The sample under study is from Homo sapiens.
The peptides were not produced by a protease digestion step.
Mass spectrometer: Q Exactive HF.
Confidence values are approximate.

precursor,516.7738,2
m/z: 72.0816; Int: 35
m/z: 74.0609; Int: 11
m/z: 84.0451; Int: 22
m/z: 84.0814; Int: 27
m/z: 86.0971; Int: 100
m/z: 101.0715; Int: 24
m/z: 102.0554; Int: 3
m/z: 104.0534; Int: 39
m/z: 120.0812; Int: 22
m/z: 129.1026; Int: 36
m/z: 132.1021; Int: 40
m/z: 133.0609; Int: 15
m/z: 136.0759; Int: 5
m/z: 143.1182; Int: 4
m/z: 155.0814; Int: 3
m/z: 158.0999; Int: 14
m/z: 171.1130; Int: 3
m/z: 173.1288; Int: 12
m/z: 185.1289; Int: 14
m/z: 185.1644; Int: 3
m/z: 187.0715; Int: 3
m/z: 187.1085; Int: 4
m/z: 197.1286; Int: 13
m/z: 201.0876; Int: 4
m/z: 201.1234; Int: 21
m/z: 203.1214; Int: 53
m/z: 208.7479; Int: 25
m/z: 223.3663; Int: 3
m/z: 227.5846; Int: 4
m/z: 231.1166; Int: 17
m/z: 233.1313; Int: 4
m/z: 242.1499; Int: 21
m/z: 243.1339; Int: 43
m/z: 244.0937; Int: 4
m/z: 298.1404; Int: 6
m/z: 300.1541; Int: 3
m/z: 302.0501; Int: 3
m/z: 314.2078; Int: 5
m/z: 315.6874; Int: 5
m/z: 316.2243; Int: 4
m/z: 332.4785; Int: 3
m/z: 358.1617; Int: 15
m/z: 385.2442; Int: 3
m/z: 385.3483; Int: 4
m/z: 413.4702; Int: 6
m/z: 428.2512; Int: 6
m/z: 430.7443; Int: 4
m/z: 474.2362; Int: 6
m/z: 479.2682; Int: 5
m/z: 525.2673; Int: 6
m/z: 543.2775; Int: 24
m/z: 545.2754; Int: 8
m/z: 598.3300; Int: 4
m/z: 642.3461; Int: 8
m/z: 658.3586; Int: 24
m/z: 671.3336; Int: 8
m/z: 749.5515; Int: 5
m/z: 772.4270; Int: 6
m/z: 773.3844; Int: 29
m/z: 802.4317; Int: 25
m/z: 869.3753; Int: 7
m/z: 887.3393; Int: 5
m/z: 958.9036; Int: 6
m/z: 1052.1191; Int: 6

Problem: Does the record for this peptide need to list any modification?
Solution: No modifications to list.

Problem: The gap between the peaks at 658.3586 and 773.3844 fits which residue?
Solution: Difference 115.0258, in line with aspartate (D) (residue mass 115.0269).

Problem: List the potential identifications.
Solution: MVKDALDQL 0.99

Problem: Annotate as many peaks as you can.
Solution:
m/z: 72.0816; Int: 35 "imm. V"
m/z: 74.0609; Int: 11 "?"
m/z: 84.0451; Int: 22 "imm. Q-NH3"
m/z: 84.0814; Int: 27 "imm. K-NH3"
m/z: 86.0971; Int: 100 "imm. L/I"
m/z: 101.0715; Int: 24 "imm. Q"
m/z: 102.0554; Int: 3 "?"
m/z: 104.0534; Int: 39 "imm. M"
m/z: 120.0812; Int: 22 "?"
m/z: 129.1026; Int: 36 "?"
m/z: 132.1021; Int: 40 "y1"
m/z: 133.0609; Int: 15 "?"
m/z: 136.0759; Int: 5 "?"
m/z: 143.1182; Int: 4 "?"
m/z: 155.0814; Int: 3 "?"
m/z: 158.0999; Int: 14 "?"
m/z: 171.1130; Int: 3 "?"
m/z: 173.1288; Int: 12 "?"
m/z: 185.1289; Int: 14 "int. AL"
m/z: 185.1644; Int: 3 "?"
m/z: 187.0715; Int: 3 "int. DA"
m/z: 187.1085; Int: 4 "?"
m/z: 197.1286; Int: 13 "?"
m/z: 201.0876; Int: 4 "?"
m/z: 201.1234; Int: 21 "?"
m/z: 203.1214; Int: 53 "a2"
m/z: 208.7479; Int: 25 "?"
m/z: 223.3663; Int: 3 "?"
m/z: 227.5846; Int: 4 "?"
m/z: 231.1166; Int: 17 "b2"
m/z: 233.1313; Int: 4 "?"
m/z: 242.1499; Int: 21 "y2-H2O"
m/z: 243.1339; Int: 43 "y2-NH3"
m/z: 244.0937; Int: 4 "int. DQ"
m/z: 298.1404; Int: 6 "?"
m/z: 300.1541; Int: 3 "int. DAL"
m/z: 302.0501; Int: 3 "?"
m/z: 314.2078; Int: 5 "?"
m/z: 315.6874; Int: 5 "?"
m/z: 316.2243; Int: 4 "?"
m/z: 332.4785; Int: 3 "?"
m/z: 358.1617; Int: 15 "y3-NH3"
m/z: 385.2442; Int: 3 "?"
m/z: 385.3483; Int: 4 "?"
m/z: 413.4702; Int: 6 "?"
m/z: 428.2512; Int: 6 "int. KDAL"
m/z: 430.7443; Int: 4 "?"
m/z: 474.2362; Int: 6 "b4"
m/z: 479.2682; Int: 5 "?"
m/z: 525.2673; Int: 6 "?"
m/z: 543.2775; Int: 24 "?"
m/z: 545.2754; Int: 8 "b5"
m/z: 598.3300; Int: 4 "?"
m/z: 642.3461; Int: 8 "?"
m/z: 658.3586; Int: 24 "b6"
m/z: 671.3336; Int: 8 "?"
m/z: 749.5515; Int: 5 "?"
m/z: 772.4270; Int: 6 "?"
m/z: 773.3844; Int: 29 "b7"
m/z: 802.4317; Int: 25 "y7"
m/z: 869.3753; Int: 7 "?"
m/z: 887.3393; Int: 5 "?"
m/z: 958.9036; Int: 6 "?"
m/z: 1052.1191; Int: 6 "?"

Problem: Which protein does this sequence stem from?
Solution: Cilia- and flagella-associated protein 298 (CFAP298, P57076), residues 138 to 146.